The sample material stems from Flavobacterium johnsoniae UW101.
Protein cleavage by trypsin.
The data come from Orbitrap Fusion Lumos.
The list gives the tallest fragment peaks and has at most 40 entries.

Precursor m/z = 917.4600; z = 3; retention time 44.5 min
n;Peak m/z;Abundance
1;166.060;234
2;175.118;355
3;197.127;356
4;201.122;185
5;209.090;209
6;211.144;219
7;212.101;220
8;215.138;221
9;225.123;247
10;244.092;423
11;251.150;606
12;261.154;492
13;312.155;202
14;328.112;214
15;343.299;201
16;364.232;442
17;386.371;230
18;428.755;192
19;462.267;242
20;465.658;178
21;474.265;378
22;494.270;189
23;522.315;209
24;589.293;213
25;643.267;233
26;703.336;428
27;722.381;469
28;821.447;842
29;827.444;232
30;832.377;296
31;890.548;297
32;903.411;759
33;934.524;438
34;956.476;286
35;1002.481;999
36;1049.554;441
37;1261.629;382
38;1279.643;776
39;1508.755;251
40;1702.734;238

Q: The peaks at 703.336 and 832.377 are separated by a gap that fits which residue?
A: The spacing of 129.041 matches glutamate (E), whose residue mass is 129.043.

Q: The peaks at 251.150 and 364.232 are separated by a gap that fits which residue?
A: Gap of 113.082 observed, consistent with residue mass 113.084 for leucine or isoleucine (L/I).

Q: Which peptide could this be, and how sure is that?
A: IHISVGDVLDTEIDQIVAENDNVNK, very strong, 99%

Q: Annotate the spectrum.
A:
y2 261.15
y4 474.27
y5 589.29
y6 703.34
y7 832.38
y8 903.41
y9 1002.48
b2 251.15
b3 364.23
b7 722.38
b8 821.45
b9 934.52
b10 1049.55
b12 1279.64
y17-H2O++ 956.48
b12-H2O 1261.63
int IS 201.12
int DQ 244.09

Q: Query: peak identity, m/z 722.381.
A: m/z 722.381 is due to b7, that is, the first 7 residues (IHISVGD), charge 1+.

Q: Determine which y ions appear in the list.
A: y2, y4, y5, y6, y7, y8 and y9.

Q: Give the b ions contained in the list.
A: b2, b3, b7, b8, b9, b10 and b12.

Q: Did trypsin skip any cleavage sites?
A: Missed sites: 0.